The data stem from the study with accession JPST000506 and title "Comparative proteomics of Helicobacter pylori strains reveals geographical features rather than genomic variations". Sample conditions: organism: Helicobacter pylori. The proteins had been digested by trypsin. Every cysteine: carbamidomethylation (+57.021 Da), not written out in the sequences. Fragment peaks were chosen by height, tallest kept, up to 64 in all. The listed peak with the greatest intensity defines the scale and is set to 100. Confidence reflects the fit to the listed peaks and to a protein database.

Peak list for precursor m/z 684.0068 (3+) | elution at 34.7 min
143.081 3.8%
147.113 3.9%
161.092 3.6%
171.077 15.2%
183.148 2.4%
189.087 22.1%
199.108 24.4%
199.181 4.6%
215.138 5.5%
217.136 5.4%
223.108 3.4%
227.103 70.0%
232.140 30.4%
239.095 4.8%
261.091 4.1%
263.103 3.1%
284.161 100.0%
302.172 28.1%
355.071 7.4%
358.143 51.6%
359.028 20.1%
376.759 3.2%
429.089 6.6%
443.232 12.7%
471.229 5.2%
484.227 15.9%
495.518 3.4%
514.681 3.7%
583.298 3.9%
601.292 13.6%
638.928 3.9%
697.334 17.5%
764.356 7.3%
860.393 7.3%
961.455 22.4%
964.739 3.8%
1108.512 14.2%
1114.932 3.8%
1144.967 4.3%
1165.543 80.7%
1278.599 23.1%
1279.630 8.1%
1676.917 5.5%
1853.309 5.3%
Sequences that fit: {"STILPEMIGFTYNVHN(deam)GR": "98%"}
Modifications: deamidation on N16
Formula: C91H140N24O28S
Monoisotopic mass: 2048.9990 Da
Intensity explained: 79%
Assignments:
  232.140 y2+
  484.227 y4+
  583.298 y5+
  697.334 y6+
  860.393 y7+
  961.455 y8+
  1108.512 y9+
  1165.543 y10+
  1278.599 y11+
  189.087 b2+
  302.172 b3+
  171.077 b2-H2O+
  284.161 b3-H2O+
  161.092 a2+
  199.108 int. PE-CO
  215.138 int. TI
  227.103 int. PE
  261.091 int. EM
  358.143 int. PEM
  471.229 int. LPEM